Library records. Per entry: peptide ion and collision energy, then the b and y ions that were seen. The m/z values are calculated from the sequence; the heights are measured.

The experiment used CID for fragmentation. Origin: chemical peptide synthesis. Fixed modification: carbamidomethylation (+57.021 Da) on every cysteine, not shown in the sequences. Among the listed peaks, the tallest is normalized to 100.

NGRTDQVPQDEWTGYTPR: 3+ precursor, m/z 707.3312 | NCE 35
215.114 1 b4(2+)
272.172 10 y2
297.156 1 y5(2+)
328.173 2 b3
347.680 1 y6(2+)
373.219 24 y3
386.191 6 b7(2+)
429.220 2 b4
434.717 1 b8(2+)
440.719 3 y7(2+)
498.746 5 b9(2+)
505.241 1 y8(2+)
536.283 9 y4
544.247 4 b5
556.260 10 b10(2+)
562.754 1 y9(2+)
593.304 44 y5
620.781 30 b11(2+)
626.783 1 y10(2+)
672.306 15 b6
675.310 80 y11(2+)
694.352 34 y6
713.821 1 b12(2+)
724.844 8 y12(2+)
764.345 45 b13(2+)
771.374 100 b7
788.873 2 y13(2+)
792.856 11 b14(2+)
846.387 1 y14(2+)
868.427 1 b8
874.387 37 b15(2+)
880.431 20 y7
896.910 2 y15(2+)
924.911 32 b16(2+)
973.437 1 b17(2+)
996.486 4 b9
1003.472 1 y17(2+)
1009.474 5 y8
1111.513 2 b10
1124.501 5 y9
1240.555 4 b11
1252.559 1 y10
1349.612 7 y11
1448.680 1 y12

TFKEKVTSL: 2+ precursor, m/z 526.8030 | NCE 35
219.134 1 y2
249.123 1 b2
253.634 1 b4(2+)
274.176 1 y5(2+)
317.682 1 b5(2+)
320.182 8 y3
338.697 1 y6(2+)
367.216 2 b6(2+)
377.218 4 b3
419.250 4 y4
506.261 16 b4
547.345 20 y5
634.356 9 b5
676.388 68 y6
733.424 24 b6
804.483 100 y7
834.472 22 b7
921.504 4 b8
951.551 1 y8

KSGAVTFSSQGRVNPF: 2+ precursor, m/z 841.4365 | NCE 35
263.139 15 y2
273.156 1 b3
344.193 4 b4
377.182 4 y3
433.224 2 b9(2+)
443.261 17 b5
476.250 5 y4
496.251 2 y9(2+)
497.254 1 b10(2+)
544.309 8 b6
603.815 5 b12(2+)
620.309 3 y11(2+)
632.352 8 y5
653.349 5 b13(2+)
669.844 1 y12(2+)
689.373 21 y6
691.377 16 b7
705.362 1 y13(2+)
710.371 100 b14(2+)
758.897 75 b15(2+)
777.389 26 y15(2+)
778.409 16 b8
817.432 27 y7
865.441 4 b9
904.464 38 y8
991.496 48 y9
993.500 11 b10
1050.521 2 b11
1138.564 44 y10
1206.623 6 b12
1239.612 80 y11
1305.691 12 b13
1338.680 17 y12
1409.717 2 y13
1419.734 18 b14
1466.739 12 y14
1553.771 16 y15

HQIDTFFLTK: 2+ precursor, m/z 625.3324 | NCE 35
248.160 21 y2
266.125 26 b2
298.145 1 b5(2+)
328.194 1 y5(2+)
361.245 16 y3
371.680 1 b6(2+)
379.209 6 b3
436.232 1 y7(2+)
445.214 2 b7(2+)
492.774 1 y8(2+)
494.236 14 b4
501.756 1 b8(2+)
508.313 11 y4
552.280 8 b9(2+)
556.803 8 y9(2+)
595.283 5 b5
655.381 8 y5
742.352 11 b6
756.429 26 y6
871.456 32 y7
889.420 16 b7
984.540 100 y8
1002.504 17 b8
1103.552 23 b9
1112.599 35 y9

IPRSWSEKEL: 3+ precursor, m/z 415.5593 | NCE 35
132.102 1 y1
184.126 1 b3(2+)
195.123 1 y3(2+)
211.144 1 b2
259.645 1 y4(2+)
261.145 1 y2
303.161 1 y5(2+)
320.682 2 b5(2+)
364.198 1 b6(2+)
367.245 1 b3
389.239 1 y3
396.200 1 y6(2+)
428.719 1 b7(2+)
439.716 1 y7(2+)
454.277 1 b4
492.767 1 b8(2+)
517.767 6 y8(2+)
518.282 6 y4
557.288 4 b9(2+)
566.293 100 y9(2+)
605.314 2 y5
640.357 1 b5
727.389 1 b6
791.393 1 y6
856.431 1 b7
878.425 1 y7
984.526 1 b8

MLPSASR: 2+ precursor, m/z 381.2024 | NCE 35
175.119 1 y1
245.132 55 b2
259.140 70 y5(2+)
262.151 1 y2
315.682 1 y6(2+)
333.188 1 y3
342.185 1 b3
420.220 1 y4
429.217 1 b4
500.254 1 b5
517.273 100 y5
587.286 1 b6
630.357 1 y6

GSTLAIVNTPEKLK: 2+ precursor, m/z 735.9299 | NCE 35
246.108 2 b3
260.197 3 y2
359.193 4 b4
388.292 5 y3
415.243 1 y7(2+)
430.230 10 b5
464.777 2 y8(2+)
517.334 2 y4
521.319 7 y9(2+)
543.314 11 b6
556.837 13 y10(2+)
606.335 8 b12(2+)
613.379 15 y11(2+)
614.387 37 y5
642.382 10 b7
663.903 11 y12(2+)
715.435 25 y6
756.425 4 b8
829.478 65 y7
857.473 7 b9
928.546 100 y8
954.525 1 b10
1041.630 61 y9
1083.568 2 b11
1112.667 39 y10
1211.663 4 b12
1225.751 2 y11
1324.747 20 b13
1326.799 1 y12

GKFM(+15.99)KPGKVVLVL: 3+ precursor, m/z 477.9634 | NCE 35
186.124 2 b2
231.170 3 y2
240.617 1 b4(2+)
304.665 1 b5(2+)
333.192 1 b3
344.254 1 y3
353.191 1 b6(2+)
412.784 5 y8(2+)
443.323 1 y4
445.749 1 b8(2+)
480.228 1 b4
495.284 1 b9(2+)
542.391 1 y5
544.818 11 b10(2+)
550.349 1 y10(2+)
601.360 24 b11(2+)
608.323 2 b5
623.883 14 y11(2+)
650.894 100 b12(2+)
670.486 1 y6
705.375 1 b6
727.508 1 y7
762.397 1 b7
824.560 1 y8
890.492 1 b8
952.655 1 y9
989.560 1 b9
1088.629 1 b10

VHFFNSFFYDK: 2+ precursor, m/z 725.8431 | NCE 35
237.135 28 b2
262.140 4 y2
323.161 1 b5(2+)
360.174 1 y5(2+)
384.203 21 b3
403.690 1 y6(2+)
425.203 10 y3
440.211 1 b7(2+)
531.271 3 b4
572.271 9 y4
595.277 1 b9(2+)
607.779 1 y9(2+)
645.314 5 b5
652.790 1 b10(2+)
676.309 51 y10(2+)
719.340 3 y5
732.346 1 b6
806.372 8 y6
879.415 5 b7
920.415 12 y7
1026.483 10 b8
1067.483 35 y8
1189.547 9 b9
1214.552 100 y9
1304.573 6 b10
1351.611 1 y10